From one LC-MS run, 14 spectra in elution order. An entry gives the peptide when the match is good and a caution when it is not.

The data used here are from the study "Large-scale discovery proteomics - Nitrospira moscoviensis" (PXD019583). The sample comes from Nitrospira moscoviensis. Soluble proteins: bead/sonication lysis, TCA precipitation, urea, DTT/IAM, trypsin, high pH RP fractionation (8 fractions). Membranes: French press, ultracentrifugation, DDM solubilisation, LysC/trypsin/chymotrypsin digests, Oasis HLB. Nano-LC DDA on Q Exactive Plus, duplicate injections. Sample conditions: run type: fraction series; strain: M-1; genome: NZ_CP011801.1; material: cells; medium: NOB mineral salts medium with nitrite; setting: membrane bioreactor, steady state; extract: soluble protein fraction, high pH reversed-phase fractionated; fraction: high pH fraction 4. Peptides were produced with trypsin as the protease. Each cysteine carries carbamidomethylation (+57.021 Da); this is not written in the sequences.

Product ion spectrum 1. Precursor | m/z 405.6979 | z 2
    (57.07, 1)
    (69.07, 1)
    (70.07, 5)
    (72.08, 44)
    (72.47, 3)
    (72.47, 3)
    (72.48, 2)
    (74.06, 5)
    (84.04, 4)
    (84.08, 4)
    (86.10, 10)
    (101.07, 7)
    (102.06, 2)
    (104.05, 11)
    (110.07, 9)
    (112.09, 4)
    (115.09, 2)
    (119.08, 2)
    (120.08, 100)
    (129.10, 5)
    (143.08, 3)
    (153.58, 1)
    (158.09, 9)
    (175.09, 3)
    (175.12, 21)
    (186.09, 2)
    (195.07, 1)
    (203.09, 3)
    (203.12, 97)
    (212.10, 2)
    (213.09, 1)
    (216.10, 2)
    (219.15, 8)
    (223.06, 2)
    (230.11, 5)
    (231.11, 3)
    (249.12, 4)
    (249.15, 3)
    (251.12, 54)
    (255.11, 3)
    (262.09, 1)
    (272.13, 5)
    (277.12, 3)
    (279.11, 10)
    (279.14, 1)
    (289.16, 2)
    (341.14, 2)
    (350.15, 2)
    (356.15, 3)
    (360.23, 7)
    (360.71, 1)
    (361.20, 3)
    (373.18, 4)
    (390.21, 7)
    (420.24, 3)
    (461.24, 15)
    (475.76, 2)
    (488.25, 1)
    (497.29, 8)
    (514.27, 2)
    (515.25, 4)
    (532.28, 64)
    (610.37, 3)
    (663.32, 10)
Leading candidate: FMAATNR
Reliability: near certain, 99%
Assigned peaks: 120.08 (immonium F); 532.28 (y5); 251.12 (a2); 175.12 (y1); 461.24 (y4); 104.05 (immonium M); 663.32 (y6); 279.11 (b2); 390.21 (y3); 74.06 (immonium T); 272.13 (y2-NH3); 515.25 (y5-NH3); 112.09 (immonium R-NH3); 373.18 (y3-NH3); 175.09 (internal-MA-CO); 143.08 (internal-AA); 203.09 (internal-MA); 289.16 (y2); 216.10 (internal-TN); 115.09 (internal-AA-CO); 350.15 (b3); 514.27 (y5-H2O)

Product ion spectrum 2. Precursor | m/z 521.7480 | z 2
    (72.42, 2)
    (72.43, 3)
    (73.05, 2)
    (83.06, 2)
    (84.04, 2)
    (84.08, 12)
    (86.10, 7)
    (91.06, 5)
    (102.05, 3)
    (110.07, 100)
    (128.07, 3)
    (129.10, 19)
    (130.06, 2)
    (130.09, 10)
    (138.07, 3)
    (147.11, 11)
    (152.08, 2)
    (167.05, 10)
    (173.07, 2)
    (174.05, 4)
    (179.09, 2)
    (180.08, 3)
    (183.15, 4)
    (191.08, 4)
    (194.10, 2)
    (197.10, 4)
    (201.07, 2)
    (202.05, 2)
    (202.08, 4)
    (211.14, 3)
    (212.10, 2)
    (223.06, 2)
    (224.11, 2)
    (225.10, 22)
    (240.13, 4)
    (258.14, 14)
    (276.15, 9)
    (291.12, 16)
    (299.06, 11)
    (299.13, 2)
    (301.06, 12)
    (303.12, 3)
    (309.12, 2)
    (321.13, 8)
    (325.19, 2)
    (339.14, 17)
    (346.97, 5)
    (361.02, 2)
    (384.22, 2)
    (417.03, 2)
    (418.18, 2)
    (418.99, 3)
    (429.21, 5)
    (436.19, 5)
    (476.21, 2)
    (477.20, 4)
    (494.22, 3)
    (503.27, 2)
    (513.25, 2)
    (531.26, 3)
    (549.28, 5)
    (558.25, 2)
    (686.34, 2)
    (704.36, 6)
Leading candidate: ARNYFDEK
Reliability: very likely, 90%
Assigned peaks: 129.10 (y1-H2O); 258.14 (y2-H2O); 84.08 (immonium K-NH3); 147.11 (y1); 130.09 (y1-NH3); 276.15 (y2); 102.05 (immonium E); 513.25 (precursor-NH3++); 84.04 (immonium E-H2O)

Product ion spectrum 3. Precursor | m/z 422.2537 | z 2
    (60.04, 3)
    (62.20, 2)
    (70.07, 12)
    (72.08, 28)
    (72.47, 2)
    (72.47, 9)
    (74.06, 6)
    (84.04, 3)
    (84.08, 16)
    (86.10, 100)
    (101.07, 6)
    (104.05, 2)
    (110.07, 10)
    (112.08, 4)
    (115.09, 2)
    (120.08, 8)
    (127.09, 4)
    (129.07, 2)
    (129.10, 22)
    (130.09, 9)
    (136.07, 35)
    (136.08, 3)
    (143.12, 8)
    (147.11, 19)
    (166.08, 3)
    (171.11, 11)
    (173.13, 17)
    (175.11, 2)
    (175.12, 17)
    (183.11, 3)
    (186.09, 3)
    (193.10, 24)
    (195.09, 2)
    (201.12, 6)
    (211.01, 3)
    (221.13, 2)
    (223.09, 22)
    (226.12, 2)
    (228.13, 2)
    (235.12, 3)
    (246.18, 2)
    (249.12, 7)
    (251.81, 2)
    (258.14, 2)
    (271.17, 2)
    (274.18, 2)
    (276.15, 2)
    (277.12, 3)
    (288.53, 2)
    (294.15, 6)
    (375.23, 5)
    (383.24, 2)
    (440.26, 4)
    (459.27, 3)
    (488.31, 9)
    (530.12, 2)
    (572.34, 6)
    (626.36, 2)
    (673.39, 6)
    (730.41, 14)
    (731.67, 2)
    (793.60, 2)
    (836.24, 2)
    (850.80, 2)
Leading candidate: LGGQLTVR
Reliability: near certain, 99%
Assigned peaks: 86.10 (immonium L/I); 72.08 (immonium V); 175.12 (y1); 730.41 (y7); 171.11 (b2); 488.31 (y4); 143.12 (a2); 673.39 (y6); 101.07 (immonium Q); 74.06 (immonium T); 375.23 (y3); 84.04 (immonium Q-NH3); 274.18 (y2); 228.13 (b3)

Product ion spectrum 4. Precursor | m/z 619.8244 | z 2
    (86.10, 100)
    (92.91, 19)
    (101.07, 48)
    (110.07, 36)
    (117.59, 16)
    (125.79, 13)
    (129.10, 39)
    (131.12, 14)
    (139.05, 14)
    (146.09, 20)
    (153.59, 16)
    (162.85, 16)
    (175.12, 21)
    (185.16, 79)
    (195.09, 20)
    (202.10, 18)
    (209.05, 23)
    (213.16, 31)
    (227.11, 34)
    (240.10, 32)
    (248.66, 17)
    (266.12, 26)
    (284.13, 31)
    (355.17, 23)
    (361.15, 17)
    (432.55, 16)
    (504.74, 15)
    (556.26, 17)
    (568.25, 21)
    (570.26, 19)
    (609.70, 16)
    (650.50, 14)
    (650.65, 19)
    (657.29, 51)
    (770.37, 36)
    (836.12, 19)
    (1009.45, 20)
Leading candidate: IVQQLSSQAGHA
Reliability: near certain, 99%
Assigned peaks: 86.10 (immonium L/I); 185.16 (a2); 657.29 (y7); 101.07 (immonium Q); 110.07 (immonium H); 770.37 (y8); 227.11 (y2); 213.16 (b2); 284.13 (y3); 266.12 (y3-H2O); 355.17 (y4); 195.09 (internal-GH); 570.26 (y6); 504.74 (y10-H2O++)

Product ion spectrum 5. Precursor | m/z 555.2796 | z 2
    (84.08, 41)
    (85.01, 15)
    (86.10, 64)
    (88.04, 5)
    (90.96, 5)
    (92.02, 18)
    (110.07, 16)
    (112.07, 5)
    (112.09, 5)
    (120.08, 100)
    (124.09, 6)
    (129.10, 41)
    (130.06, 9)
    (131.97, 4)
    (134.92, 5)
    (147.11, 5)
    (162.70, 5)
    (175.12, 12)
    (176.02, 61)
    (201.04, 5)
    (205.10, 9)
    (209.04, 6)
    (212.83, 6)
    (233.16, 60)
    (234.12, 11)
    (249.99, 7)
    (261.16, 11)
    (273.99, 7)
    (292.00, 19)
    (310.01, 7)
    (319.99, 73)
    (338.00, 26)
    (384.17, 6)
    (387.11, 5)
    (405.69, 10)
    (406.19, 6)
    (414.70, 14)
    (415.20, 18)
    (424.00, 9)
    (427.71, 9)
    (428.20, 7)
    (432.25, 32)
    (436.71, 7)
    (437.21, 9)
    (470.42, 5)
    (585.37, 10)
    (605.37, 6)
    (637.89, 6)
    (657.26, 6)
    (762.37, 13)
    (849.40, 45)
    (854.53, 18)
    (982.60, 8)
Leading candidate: LFSGSADGTVR
Reliability: very likely, 90%
Assigned peaks: 120.08 (immonium F); 86.10 (immonium L/I); 233.16 (a2); 849.40 (y9); 432.25 (y4); 762.37 (y8); 175.12 (y1); 261.16 (b2); 88.04 (immonium D); 112.09 (immonium R-NH3)

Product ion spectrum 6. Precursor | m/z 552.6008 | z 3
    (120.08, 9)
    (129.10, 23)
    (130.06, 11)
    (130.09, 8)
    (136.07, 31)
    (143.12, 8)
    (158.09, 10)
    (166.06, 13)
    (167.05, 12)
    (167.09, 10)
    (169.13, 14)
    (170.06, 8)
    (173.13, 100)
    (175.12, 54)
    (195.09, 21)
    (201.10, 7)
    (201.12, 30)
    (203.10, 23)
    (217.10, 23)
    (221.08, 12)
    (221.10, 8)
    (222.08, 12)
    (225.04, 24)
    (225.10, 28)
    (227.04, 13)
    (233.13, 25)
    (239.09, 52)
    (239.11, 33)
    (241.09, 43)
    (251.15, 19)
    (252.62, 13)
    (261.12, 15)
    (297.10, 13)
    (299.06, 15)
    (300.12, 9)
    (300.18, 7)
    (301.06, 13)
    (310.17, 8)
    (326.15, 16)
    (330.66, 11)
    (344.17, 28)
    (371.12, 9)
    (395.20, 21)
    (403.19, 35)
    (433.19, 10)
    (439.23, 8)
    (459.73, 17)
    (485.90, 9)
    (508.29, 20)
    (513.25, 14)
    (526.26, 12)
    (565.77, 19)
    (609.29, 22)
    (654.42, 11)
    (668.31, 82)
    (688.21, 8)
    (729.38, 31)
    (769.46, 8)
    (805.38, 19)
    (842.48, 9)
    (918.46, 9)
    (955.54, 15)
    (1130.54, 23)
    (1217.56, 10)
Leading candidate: TVTHSPDLHCLGYR
Reliability: near certain, 99%
Assigned peaks: 173.13 (a2); 668.31 (y5); 175.12 (y1); 403.19 (y6++); 239.11 (internal-TH); 136.07 (immonium Y); 201.12 (b2); 225.10 (internal-HS); 1130.54 (y9); 609.29 (y10++); 395.20 (y3); 508.29 (y4); 565.77 (y9++); 251.15 (internal-LH); 805.38 (y6); 459.73 (y7++); 326.15 (y5-NH3++); 526.26 (b5); 1217.56 (y10); 158.09 (y1-NH3); 485.90 (y12+++); 918.46 (y7); 300.12 (internal-SPD); 221.10 (internal-TH-H2O); 439.23 (b4)

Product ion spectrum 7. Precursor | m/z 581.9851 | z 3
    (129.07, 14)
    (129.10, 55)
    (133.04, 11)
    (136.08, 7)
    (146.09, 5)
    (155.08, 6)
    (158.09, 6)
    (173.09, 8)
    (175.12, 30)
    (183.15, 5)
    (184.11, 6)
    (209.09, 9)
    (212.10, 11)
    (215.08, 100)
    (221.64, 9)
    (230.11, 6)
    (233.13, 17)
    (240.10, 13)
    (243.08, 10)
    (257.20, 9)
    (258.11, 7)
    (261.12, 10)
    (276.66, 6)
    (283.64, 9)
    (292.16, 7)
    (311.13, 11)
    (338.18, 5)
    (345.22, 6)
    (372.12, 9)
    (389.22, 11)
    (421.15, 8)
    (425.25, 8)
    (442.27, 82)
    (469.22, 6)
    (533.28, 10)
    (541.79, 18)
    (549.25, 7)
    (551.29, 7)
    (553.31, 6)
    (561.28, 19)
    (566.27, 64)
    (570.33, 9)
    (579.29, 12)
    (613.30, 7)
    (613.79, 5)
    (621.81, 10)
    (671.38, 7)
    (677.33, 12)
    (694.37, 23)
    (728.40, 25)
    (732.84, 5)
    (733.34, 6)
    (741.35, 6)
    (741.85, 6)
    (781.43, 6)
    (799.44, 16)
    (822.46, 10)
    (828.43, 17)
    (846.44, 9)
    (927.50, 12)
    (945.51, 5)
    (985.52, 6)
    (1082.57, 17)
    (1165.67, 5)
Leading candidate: EAQLHPIGVAGTQPAVR
Reliability: very likely, 95%
Assigned peaks: 442.27 (y4); 175.12 (y1); 728.40 (y7); 561.28 (b5-H2O); 828.43 (b8-H2O); 799.44 (y8); 927.50 (b9-H2O); 579.29 (b5); 311.13 (b3-H2O); 212.10 (internal-AGT-H2O); 570.33 (y5); 846.44 (b8); 221.64 (y4++); 425.25 (y4-NH3); 173.09 (a2); 671.38 (y6); 551.29 (a5); 345.22 (y3); 553.31 (y5-NH3); 781.43 (y8-H2O); 158.09 (y1-NH3); 230.11 (internal-AGT); 1165.67 (y12); 945.51 (b9)

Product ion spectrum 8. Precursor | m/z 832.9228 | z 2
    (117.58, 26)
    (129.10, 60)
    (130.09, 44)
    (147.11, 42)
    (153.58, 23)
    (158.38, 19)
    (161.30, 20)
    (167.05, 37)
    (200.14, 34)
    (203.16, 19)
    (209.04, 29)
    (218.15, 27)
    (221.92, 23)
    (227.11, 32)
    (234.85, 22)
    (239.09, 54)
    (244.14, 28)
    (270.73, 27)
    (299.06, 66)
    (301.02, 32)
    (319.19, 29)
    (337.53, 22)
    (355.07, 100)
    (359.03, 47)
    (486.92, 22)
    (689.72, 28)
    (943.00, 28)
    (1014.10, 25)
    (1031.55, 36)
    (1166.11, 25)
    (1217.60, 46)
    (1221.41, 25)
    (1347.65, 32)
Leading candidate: SRPFTLTIDGEETAK
Reliability: very likely, 90%
Assigned peaks: 129.10 (y1-H2O); 1217.60 (b11); 130.09 (y1-NH3); 147.11 (y1); 1031.55 (b9); 200.14 (y2-H2O); 227.11 (b2-NH3); 319.19 (y3); 244.14 (b2); 218.15 (y2)

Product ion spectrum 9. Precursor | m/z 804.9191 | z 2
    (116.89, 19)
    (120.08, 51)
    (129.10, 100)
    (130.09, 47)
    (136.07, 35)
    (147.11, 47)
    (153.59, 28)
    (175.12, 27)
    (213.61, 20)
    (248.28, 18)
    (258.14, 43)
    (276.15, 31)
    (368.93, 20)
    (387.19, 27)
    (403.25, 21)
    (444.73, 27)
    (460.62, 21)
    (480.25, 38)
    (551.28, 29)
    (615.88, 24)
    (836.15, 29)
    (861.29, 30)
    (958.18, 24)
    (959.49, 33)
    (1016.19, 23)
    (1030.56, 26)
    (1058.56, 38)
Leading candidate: SYGRPVVEAVFQEK
Reliability: very likely, 90%
Assigned peaks: 129.10 (y1-H2O); 120.08 (immonium F); 147.11 (y1); 130.09 (y1-NH3); 258.14 (y2-H2O); 1058.56 (b10); 480.25 (b9++); 136.07 (immonium Y); 959.49 (b9); 276.15 (y2); 551.28 (y4); 387.19 (y3-NH3); 444.73 (b8++); 1030.56 (y9-H2O)

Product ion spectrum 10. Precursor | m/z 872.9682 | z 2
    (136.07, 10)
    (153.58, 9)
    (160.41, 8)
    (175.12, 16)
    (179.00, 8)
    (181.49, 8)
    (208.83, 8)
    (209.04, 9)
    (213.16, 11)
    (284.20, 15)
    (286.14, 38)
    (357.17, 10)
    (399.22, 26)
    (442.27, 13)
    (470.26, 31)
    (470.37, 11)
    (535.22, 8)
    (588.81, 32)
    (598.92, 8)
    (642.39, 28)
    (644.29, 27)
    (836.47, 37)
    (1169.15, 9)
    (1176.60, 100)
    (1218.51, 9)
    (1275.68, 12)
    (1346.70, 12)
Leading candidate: ADVLAVPQDGHPITVGR
Reliability: very likely, 90%
Assigned peaks: 1176.60 (y11); 286.14 (b3); 836.47 (y8); 588.81 (y11++); 470.26 (b5); 642.39 (y6); 399.22 (b4); 175.12 (y1); 284.20 (internal-VLA); 442.27 (a5); 1346.70 (y13); 1275.68 (y12); 213.16 (internal-VL); 535.22 (internal-PQDGH)

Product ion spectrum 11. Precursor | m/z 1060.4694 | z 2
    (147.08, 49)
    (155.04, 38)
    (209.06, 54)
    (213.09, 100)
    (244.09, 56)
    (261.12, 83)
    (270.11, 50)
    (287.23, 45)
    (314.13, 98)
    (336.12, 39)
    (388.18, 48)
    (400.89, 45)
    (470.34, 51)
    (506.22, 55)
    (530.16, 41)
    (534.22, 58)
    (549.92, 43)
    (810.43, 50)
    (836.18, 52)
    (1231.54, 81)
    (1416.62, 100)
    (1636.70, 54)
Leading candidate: GLPDTGYWNNNRPDASTNQ
Reliability: toss-up, 60%
Close rivals: none of these (toss-up, 40%)
Assigned peaks: 1416.62 (y12); 314.13 (internal-PDT); 261.12 (y2); 534.22 (internal-PDTGY); 244.09 (y2-NH3); 1636.70 (y14); 147.08 (y1)

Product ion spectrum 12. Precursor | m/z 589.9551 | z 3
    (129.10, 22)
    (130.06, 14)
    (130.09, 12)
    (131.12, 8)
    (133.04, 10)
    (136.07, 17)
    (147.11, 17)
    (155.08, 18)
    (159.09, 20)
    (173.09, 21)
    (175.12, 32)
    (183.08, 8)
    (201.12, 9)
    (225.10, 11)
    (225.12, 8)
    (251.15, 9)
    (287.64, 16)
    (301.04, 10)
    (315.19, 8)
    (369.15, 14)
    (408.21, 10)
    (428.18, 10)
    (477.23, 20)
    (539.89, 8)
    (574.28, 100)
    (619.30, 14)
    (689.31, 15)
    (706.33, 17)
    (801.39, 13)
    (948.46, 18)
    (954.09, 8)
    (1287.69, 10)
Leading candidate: EAWLHSLELDPSNEK
Reliability: very likely, 90%
Assigned peaks: 574.28 (y5); 129.10 (y1-H2O); 173.09 (a2); 159.09 (immonium W); 477.23 (y4); 948.46 (b8-H2O); 147.11 (y1); 706.33 (b6-H2O); 287.64 (y5++); 689.31 (y6); 369.15 (b3-H2O); 619.30 (b5-H2O); 130.09 (y1-NH3); 225.10 (internal-HS); 428.18 (internal-PSNE); 201.12 (internal-SL); 251.15 (internal-LH); 183.08 (b2-H2O)

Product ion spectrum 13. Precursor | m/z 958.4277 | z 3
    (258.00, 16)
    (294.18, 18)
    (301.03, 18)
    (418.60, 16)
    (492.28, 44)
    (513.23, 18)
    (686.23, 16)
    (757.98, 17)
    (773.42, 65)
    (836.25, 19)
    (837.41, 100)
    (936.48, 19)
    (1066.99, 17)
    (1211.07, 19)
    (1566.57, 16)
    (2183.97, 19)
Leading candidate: DMKDTSPDGDKIGDDEFAVPTM(+15.99)PTFK
Reliability: toss-up, 60%
Close rivals: none of these (toss-up, 40%)
Assigned peaks: 837.41 (y7); 773.42 (y7-CH4SO); 492.28 (y4); 936.48 (y8); 294.18 (y2); 513.23 (internal-PDGDK)

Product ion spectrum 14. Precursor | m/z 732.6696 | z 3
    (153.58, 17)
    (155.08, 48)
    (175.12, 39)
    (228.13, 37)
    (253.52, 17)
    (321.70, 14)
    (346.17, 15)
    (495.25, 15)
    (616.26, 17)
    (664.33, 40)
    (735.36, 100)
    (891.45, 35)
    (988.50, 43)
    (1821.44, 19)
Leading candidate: AGVIYSNSDGDEPGVAMNMLR
Reliability: very likely, 90%
Assigned peaks: 735.36 (y6); 155.08 (internal-PG); 988.50 (y9); 664.33 (y5); 175.12 (y1); 228.13 (b3); 891.45 (y8)